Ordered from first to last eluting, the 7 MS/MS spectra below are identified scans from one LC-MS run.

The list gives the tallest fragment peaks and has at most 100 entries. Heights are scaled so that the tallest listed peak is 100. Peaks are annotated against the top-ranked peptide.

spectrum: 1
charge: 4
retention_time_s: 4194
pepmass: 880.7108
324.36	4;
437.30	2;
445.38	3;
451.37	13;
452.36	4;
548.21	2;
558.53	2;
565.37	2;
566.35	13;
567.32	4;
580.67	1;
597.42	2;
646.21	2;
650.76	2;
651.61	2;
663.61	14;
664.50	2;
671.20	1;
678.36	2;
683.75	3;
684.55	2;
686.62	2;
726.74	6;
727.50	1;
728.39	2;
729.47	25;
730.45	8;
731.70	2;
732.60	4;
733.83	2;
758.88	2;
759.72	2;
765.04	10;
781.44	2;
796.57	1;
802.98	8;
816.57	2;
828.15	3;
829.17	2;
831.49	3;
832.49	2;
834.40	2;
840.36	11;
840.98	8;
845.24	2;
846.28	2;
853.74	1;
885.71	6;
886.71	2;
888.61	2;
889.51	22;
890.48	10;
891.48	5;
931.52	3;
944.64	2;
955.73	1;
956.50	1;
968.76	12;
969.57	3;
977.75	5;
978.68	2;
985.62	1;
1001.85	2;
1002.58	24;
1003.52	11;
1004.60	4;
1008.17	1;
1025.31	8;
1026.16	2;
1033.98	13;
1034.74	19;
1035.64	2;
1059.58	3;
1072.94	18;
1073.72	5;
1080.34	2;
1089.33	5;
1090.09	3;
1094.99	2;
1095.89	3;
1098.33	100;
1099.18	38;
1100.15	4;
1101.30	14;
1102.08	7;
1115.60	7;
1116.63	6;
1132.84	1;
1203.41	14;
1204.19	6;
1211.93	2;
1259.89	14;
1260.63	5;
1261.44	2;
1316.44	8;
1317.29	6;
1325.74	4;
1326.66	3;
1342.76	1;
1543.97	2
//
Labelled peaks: 451.37 -> y(1) | 566.35 -> y(2) | 729.47 -> y(3) | 889.51 -> y(4) | 445.38 -> y(4)^2 | 1002.58 -> y(5) | 1115.60 -> y(6) | 1325.74 -> y(8) | 663.61 -> y(8)^2 | 831.49 -> b(5) | 944.64 -> b(6) | 1059.58 -> b(7) | 885.71 -> b(14)^2 | 977.75 -> b(16)^2 | 1033.98 -> b(17)^2 | 1098.33 -> b(18)^2 | 1203.41 -> b(20)^2 | 1259.89 -> b(21)^2 | 1316.44 -> b(22)^2 | 1025.31 -> b(17)-18^2 | 968.76 -> b(16)-18^2 or y(23)^3 | 452.36 -> y(1) 13C | 567.32 -> y(2) 13C | 730.45 -> y(3) 13C | 890.48 -> y(4) 13C | 1003.52 -> y(5) 13C | 1116.63 -> y(6) 13C | 1326.66 -> y(8) 13C
Interpretation: [+304.2054]-QSPVDIDTGTAQHDPSLQPLLIC[+57.0215]YDK[+304.2054]
Certainty: almost certain
Formula: C140[13C]14H247N39[15N]2O50S | Precursor error: -1.0 ppm | Bond coverage: 13 of 25 | Precursor neutral mass: 3518.814 Da

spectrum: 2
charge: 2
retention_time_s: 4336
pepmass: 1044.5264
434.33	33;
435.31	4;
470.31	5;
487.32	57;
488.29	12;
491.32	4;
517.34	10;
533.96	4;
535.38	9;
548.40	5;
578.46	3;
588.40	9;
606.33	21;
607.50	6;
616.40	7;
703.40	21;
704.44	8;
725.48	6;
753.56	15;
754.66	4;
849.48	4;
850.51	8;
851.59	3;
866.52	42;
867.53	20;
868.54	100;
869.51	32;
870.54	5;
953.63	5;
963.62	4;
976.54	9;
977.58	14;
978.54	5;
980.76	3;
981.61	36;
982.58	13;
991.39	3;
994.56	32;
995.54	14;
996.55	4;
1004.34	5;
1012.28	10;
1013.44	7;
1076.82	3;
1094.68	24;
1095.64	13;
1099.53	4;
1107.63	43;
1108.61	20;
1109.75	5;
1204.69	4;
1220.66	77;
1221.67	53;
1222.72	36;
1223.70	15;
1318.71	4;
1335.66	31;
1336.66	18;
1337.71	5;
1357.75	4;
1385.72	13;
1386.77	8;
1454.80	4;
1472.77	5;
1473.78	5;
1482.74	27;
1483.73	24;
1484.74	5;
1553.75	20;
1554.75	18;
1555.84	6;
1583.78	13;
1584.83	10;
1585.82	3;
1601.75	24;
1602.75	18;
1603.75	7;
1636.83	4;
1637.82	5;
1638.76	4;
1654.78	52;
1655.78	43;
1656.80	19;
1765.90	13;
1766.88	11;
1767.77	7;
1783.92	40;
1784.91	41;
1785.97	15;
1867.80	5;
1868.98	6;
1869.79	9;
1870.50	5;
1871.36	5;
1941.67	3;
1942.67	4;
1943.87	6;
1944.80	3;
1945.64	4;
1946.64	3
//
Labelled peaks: 487.32 -> y(4) | 616.40 -> y(5) | 703.40 -> y(6) | 866.52 -> y(7) | 994.56 -> y(8) | 1107.63 -> y(9) | 1220.66 -> y(10) | 1335.66 -> y(11) | 1482.74 -> y(12) | 1553.75 -> y(13) | 1654.78 -> y(14) | 434.33 -> b(1) | 535.38 -> b(2) | 606.33 -> b(3) | 753.56 -> b(4) | 868.54 -> b(5) | 981.61 -> b(6) | 1094.68 -> b(7) | 1385.72 -> b(9) | 1472.77 -> b(10) | 1601.75 -> b(11) | 470.31 -> y(4)-17 | 849.48 -> y(7)-17 | 976.54 -> y(8)-18 | 977.58 -> y(8)-17 | 1318.71 -> y(11)-17 | 1636.83 -> y(14)-18 | 1637.82 -> y(14)-17 | 517.34 -> b(2)-18 | 588.40 -> b(3)-18 | 850.51 -> b(5)-18 | 963.62 -> b(6)-18 | 1204.69 -> b(8)-18 | 1454.80 -> b(10)-18 | 1583.78 -> b(11)-18 | 578.46 -> a(3) | 725.48 -> a(4) | 953.63 -> a(6) | 1357.75 -> a(9) | 435.31 -> b(1) 13C | 488.29 -> y(4) 13C | 607.50 -> b(3) 13C | 704.44 -> y(6) 13C | 754.66 -> b(4) 13C | 851.59 -> b(5)-18 13C | 867.53 -> y(7) 13C | 869.51 -> b(5) 13C | 978.54 -> y(8)-17 13C | 982.58 -> b(6) 13C | 995.54 -> y(8) 13C | 1095.64 -> b(7) 13C | 1108.61 -> y(9) 13C | 1221.67 -> y(10) 13C | 1336.66 -> y(11) 13C | 1386.77 -> b(9) 13C | 1473.78 -> b(10) 13C | 1483.73 -> y(12) 13C | 1554.75 -> y(13) 13C | 1602.75 -> b(11) 13C | 1638.76 -> y(14)-17 13C | 1655.78 -> y(14) 13C
Interpretation: [+304.2054]-ETAFDILQYSEPQSR
Certainty: almost certain
Formula: C85[13C]7H142N23[15N]O31 | Precursor error: -4.6 ppm | Bond coverage: 11 of 14 | Precursor neutral mass: 2087.038 Da

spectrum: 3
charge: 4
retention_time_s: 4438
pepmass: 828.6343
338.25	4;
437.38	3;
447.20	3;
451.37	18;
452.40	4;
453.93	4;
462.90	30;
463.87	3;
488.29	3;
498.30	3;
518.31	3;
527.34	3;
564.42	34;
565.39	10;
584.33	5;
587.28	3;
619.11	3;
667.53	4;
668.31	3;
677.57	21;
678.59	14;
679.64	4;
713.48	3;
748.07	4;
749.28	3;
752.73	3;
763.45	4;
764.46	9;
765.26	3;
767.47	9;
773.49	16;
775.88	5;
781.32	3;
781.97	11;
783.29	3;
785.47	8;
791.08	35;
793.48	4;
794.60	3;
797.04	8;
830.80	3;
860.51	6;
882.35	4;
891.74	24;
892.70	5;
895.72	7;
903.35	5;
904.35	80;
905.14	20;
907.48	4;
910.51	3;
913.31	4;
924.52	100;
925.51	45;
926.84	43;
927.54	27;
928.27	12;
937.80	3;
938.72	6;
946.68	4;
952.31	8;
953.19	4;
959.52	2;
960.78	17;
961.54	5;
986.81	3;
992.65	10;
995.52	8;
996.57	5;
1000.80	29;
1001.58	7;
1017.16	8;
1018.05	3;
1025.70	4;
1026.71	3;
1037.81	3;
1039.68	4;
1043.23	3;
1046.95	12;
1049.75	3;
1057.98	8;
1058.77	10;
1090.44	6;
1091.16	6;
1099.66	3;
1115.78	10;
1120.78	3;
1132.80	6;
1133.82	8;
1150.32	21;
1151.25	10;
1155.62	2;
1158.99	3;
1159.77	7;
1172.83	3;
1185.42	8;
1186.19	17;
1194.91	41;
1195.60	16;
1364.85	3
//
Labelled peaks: 338.25 -> y(2) | 437.38 -> y(3) | 584.33 -> y(4) | 713.48 -> y(5) | 924.52 -> y(7) | 462.90 -> y(7)^2 | 995.52 -> y(8) | 891.74 -> b(11)^2 | 926.84 -> b(12)^2 | 1000.80 -> b(13)^2 | 1057.98 -> b(14)^2 | 1115.78 -> b(15)^2 | 1194.91 -> b(17)^2 | 1150.32 -> b(16)-18^2 | 925.51 -> y(7) 13C | 996.57 -> y(8) 13C
Interpretation: [+304.2054]-YLENQTFRFDYAFDDSAPNEM[+15.9949]VYR
Certainty: almost certain
Formula: C142[13C]7H211N36[15N]O47S | Precursor error: -3.1 ppm | Bond coverage: 11 of 23 | Precursor neutral mass: 3310.508 Da

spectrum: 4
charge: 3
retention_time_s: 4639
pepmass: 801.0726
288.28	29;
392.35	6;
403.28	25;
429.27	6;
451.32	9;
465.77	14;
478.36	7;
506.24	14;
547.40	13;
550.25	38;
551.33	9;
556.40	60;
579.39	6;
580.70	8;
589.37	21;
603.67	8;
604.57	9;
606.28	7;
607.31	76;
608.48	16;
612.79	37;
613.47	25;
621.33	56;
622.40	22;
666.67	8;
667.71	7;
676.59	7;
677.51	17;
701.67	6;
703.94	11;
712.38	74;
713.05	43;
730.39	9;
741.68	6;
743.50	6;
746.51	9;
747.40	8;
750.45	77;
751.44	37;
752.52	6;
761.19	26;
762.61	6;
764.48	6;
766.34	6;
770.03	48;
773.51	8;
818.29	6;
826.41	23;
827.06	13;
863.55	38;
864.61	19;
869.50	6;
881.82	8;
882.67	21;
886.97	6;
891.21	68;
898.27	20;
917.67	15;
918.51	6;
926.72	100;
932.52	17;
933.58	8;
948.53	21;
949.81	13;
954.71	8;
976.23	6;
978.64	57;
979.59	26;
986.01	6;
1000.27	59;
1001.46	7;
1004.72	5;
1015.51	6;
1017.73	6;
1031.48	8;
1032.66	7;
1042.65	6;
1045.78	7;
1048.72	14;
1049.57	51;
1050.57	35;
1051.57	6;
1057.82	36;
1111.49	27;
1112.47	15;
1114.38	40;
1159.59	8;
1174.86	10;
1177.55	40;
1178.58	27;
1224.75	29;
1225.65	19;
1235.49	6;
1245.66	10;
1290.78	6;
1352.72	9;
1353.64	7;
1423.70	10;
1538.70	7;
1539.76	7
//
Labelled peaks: 288.28 -> y(2) | 403.28 -> y(3) | 550.25 -> y(4) | 621.33 -> y(5) | 750.45 -> y(6) | 863.55 -> y(7) | 978.64 -> y(8) | 1049.57 -> y(9) | 1177.55 -> y(10) | 1290.78 -> y(11) | 898.27 -> y(15)^2 | 392.35 -> b(1) | 506.24 -> b(2) | 607.31 -> b(3) | 1111.49 -> b(7) | 1224.75 -> b(8) | 1352.72 -> b(9) | 1423.70 -> b(10) | 712.38 -> b(10)^2 | 1538.70 -> b(11) | 770.03 -> b(11)^2 | 826.41 -> b(12)^2 | 891.21 -> b(13)^2 | 926.72 -> b(14)^2 | 1000.27 -> b(15)^2 | 1057.82 -> b(16)^2 | 1114.38 -> b(17)^2 | 761.19 -> b(11)-18^2 | 917.67 -> b(14)-18^2 | 1048.72 -> b(16)-18^2 | 478.36 -> a(2) | 579.39 -> a(3) | 773.51 -> a(5) | 589.37 -> y(10)^2 or b(3)-18 | 948.53 -> b(6) or y(16)^2 | 551.33 -> y(4) 13C | 608.48 -> b(3) 13C | 622.40 -> y(5) 13C | 751.44 -> y(6) 13C | 864.61 -> y(7) 13C | 979.59 -> y(8) 13C | 1050.57 -> y(9) 13C | 1112.47 -> b(7) 13C | 1178.58 -> y(10) 13C | 1225.65 -> b(8) 13C | 1353.64 -> b(9) 13C | 1539.76 -> b(11) 13C
Interpretation: [+304.2054]-SNTPPM[+15.9949]YLQADIEAFDIR
Certainty: almost certain
Formula: C99[13C]7H165N26[15N]O34S | Precursor error: +0.9 ppm | Bond coverage: 14 of 17 | Precursor neutral mass: 2400.196 Da

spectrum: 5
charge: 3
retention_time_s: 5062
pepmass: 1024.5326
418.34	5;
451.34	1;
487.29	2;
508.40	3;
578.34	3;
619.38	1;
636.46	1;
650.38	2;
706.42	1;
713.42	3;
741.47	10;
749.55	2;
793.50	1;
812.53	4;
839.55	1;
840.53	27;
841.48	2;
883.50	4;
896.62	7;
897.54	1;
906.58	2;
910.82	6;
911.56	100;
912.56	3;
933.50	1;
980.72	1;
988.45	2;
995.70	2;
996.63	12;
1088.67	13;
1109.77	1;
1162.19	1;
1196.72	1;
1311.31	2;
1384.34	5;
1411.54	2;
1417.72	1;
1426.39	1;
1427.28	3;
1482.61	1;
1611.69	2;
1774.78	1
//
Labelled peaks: 451.34 -> y(1) | 508.40 -> y(2) | 749.55 -> y(4) | 896.62 -> y(5) | 995.70 -> y(6) | 1196.72 -> y(8) | 793.50 -> b(4) | 906.58 -> b(5) | 741.47 -> b(11)^2 | 1088.67 -> b(17)^2 | 897.54 -> y(5) 13C
Interpretation: [+304.2054]-M[+15.9949]VLELGEDGFAEYTSNVFLQGK[+304.2054]
Certainty: highly likely
Formula: C124[13C]14H215N31[15N]2O43S | Precursor error: -0.7 ppm | Bond coverage: 9 of 21 | Precursor neutral mass: 3070.576 Da

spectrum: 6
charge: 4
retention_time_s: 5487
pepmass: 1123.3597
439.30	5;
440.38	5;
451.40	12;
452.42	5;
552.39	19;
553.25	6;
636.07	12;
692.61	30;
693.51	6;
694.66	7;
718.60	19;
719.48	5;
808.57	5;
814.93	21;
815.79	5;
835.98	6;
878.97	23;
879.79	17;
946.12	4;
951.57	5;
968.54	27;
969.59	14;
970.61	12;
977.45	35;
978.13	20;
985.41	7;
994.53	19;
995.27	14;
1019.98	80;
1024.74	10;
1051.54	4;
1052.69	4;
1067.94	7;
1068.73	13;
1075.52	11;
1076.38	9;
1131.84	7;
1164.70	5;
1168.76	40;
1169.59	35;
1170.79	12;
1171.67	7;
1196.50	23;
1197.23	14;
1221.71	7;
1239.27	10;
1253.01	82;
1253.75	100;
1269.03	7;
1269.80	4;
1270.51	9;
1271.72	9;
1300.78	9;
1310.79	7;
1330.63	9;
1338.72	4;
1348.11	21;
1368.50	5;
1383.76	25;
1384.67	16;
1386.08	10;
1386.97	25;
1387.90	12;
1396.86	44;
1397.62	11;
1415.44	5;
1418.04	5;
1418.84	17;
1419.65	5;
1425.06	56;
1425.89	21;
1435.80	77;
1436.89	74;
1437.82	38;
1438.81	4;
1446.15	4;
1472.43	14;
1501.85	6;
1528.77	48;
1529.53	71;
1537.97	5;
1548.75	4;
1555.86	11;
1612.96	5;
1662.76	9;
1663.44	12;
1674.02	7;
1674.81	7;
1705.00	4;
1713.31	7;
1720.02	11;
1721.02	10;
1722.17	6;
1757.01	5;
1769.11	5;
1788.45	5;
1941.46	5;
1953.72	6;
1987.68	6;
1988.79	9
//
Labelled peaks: 451.40 -> y(1) | 808.57 -> y(4) | 968.54 -> y(5) | 1168.76 -> y(7) | 1338.72 -> y(9) | 1435.80 -> y(10) | 718.60 -> y(10)^2 | 1548.75 -> y(11) | 1662.76 -> y(12) | 1720.02 -> y(13) | 1024.74 -> b(6) | 636.07 -> b(8)^2 | 1383.76 -> b(9) | 692.61 -> b(9)^2 | 1757.01 -> b(12) | 878.97 -> b(12)^2 | 977.45 -> b(14)^2 | 1131.84 -> b(17)^2 | 1196.50 -> b(18)^2 | 1253.01 -> b(19)^2 | 1528.77 -> b(25)^2 | 951.57 -> y(5)-17 | 1418.84 -> y(10)-17 | 440.38 -> a(1) | 969.59 -> y(5) 13C | 1169.59 -> y(7) 13C | 1384.67 -> b(9) 13C | 1419.65 -> y(10)-17 13C | 1436.89 -> y(10) 13C | 1721.02 -> y(13) 13C
Interpretation: [+304.2054]-YAVRDDM[+15.9949]VLPFEPVPVLEIPGIGNLPAVTVC[+57.0215]DELK[+304.2054]
Certainty: almost certain
Formula: C190[13C]14H329N47[15N]2O59S2 | Precursor error: -0.1 ppm | Bond coverage: 17 of 34 | Precursor neutral mass: 4489.410 Da

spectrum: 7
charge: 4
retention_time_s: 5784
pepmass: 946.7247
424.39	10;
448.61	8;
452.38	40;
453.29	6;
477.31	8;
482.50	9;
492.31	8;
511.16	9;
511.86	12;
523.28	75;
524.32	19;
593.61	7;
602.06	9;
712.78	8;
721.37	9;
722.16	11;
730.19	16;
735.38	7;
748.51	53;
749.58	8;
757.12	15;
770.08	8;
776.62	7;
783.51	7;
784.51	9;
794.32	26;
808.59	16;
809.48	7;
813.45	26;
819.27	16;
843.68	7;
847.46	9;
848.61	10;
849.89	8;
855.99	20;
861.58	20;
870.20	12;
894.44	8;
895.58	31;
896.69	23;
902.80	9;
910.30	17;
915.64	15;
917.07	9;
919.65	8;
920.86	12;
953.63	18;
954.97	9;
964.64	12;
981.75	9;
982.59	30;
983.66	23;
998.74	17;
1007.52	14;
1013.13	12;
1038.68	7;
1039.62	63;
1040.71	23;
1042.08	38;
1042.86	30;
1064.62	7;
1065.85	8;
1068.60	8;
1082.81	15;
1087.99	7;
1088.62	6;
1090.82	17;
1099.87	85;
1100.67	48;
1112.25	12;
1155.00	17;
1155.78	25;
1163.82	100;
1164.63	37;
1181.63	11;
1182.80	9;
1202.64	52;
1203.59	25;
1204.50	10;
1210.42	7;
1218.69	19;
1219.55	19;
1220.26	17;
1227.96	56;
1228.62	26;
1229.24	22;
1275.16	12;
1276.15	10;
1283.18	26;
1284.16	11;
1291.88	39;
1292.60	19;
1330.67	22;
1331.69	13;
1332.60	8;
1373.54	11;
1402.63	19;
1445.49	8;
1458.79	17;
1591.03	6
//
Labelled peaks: 783.51 -> y(6) | 953.63 -> y(8) | 477.31 -> y(8)^2 | 1068.60 -> y(9) | 1181.63 -> y(10) | 757.12 -> y(13)^2 | 870.20 -> y(15)^2 | 998.74 -> y(17)^2 | 1042.08 -> y(18)^2 | 1099.87 -> y(19)^2 | 1163.82 -> y(20)^2 | 1227.96 -> y(21)^2 | 1291.88 -> y(22)^2 | 1373.54 -> y(23)^2 | 1445.49 -> y(25)^2 | 1087.99 -> y(28)^3 | 452.38 -> b(1) | 523.28 -> b(2) | 748.51 -> b(4) | 895.58 -> b(5) | 982.59 -> b(6) | 1039.62 -> b(7) | 1202.64 -> b(8) | 1330.67 -> b(9) | 1458.79 -> b(10) | 424.39 -> a(1) | 453.29 -> b(1) 13C | 524.32 -> b(2) 13C | 749.58 -> b(4) 13C | 896.69 -> b(5) 13C | 983.66 -> b(6) 13C | 1040.71 -> b(7) 13C | 1182.80 -> y(10) 13C | 1203.59 -> b(8) 13C | 1331.69 -> b(9) 13C
Interpretation: [+304.2054]-FAPQFSGYQQQDSQELLAFILDGLHEDLNR
Certainty: almost certain
Formula: C163[13C]7H255N44[15N]O53 | Precursor error: -4.0 ppm | Bond coverage: 18 of 29 | Precursor neutral mass: 3782.870 Da

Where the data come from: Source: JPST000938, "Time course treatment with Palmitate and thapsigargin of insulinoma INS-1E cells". This one is from Rattus rattus. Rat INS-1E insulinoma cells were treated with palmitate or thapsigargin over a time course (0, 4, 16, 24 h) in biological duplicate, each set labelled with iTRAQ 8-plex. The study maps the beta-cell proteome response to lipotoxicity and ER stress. The protein sample was treated with trypsin for digestion. Instrument: LTQ Orbitrap Velos; fragmentation: CID. Fragment masses are of low resolution, good to about 0.5 m/z.